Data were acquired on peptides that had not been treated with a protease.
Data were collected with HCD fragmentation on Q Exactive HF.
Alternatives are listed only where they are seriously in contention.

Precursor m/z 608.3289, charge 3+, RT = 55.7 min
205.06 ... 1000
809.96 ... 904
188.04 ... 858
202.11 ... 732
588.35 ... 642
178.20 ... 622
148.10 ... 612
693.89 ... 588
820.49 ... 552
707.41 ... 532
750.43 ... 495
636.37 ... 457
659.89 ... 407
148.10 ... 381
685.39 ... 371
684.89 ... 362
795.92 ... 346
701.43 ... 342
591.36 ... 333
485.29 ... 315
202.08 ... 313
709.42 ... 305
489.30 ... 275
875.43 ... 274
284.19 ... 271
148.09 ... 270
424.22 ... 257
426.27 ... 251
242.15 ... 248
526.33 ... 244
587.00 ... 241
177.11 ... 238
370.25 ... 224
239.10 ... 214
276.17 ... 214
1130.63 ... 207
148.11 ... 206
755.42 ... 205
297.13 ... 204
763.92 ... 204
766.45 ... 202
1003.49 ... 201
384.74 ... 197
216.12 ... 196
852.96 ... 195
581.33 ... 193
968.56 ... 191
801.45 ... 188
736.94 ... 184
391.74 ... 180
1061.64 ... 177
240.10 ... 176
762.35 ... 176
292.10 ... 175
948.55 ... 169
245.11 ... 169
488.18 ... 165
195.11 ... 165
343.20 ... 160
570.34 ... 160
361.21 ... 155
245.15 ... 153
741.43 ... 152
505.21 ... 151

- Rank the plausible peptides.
  GM(+15.99)SNVEKIQLAFKQIT - very strong

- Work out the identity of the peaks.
  b2: 205.06
b3: 292.10
y3-H2O: 343.20
y3: 361.21
internal KIQ: 370.25
internal IQLA: 426.27
b5-NH3: 488.18
y4: 489.30
b5: 505.21
p-CH4SO^3: 587.00
y5: 636.37
y11^2: 659.89
y6: 707.41
y12^2: 709.42
b7: 762.35
y13^2: 766.45
b14^2: 795.92
y14-NH3^2: 801.45
y14^2: 809.96
y7: 820.49
b8: 875.43
y8: 948.55
b9: 1003.49
y9: 1061.64

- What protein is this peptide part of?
  Uncharacterized protein (LOC112291799, A0A2K1JIX3), residues 24 to 39.

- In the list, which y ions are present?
  y3, y4, y5, y6, y7, y8, y9, y11, y12, y13 and y14.